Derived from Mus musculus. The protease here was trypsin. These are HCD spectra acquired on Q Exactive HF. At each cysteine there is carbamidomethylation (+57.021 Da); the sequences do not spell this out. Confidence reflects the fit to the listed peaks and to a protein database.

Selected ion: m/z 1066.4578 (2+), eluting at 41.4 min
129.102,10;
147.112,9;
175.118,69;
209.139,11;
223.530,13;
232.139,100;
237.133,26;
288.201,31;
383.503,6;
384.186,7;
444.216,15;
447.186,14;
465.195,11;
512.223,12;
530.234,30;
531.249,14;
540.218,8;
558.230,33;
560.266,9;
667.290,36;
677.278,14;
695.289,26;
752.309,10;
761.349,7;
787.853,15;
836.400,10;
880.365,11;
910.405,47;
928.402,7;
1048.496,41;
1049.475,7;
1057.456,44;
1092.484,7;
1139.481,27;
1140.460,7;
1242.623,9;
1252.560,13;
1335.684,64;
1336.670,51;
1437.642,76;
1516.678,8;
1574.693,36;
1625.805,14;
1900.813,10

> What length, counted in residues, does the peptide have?
A total of 19 residues.

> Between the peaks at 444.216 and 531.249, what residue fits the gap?
The spacing comes out at 87.033. That corresponds to serine (S), residue mass 87.032.

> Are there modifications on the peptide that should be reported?
No, nothing to report.

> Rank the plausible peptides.
EFSGHHGQINDMTFSPDGR, probability 0.99

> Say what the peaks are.
232.14 y2; 1437.64 y13; 175.12 y1; 910.41 y8; 1057.46 precursor-H2O++; 1574.69 y14; 667.29 a6; 558.23 b5; 530.23 a5; 1139.48 y10; 695.29 b6; 444.22 y4; 787.85 y14++; 447.19 internal FSPD; 677.28 b12++; 531.25 y5; 1252.56 y11; 880.37 b8; 752.31 b7; 540.22 b5-H2O; 761.35 y7-H2O; 928.40 y17++

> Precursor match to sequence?
The theoretical value, m/z 1066.4662, yields a relative error of -7.8 ppm.

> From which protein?
WD repeat domain 36 (Wdr36, Q3TAQ9), residues 565 to 583.

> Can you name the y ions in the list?
y1, y2, y4, y5, y8, y10, y11, y13, y14 and y17.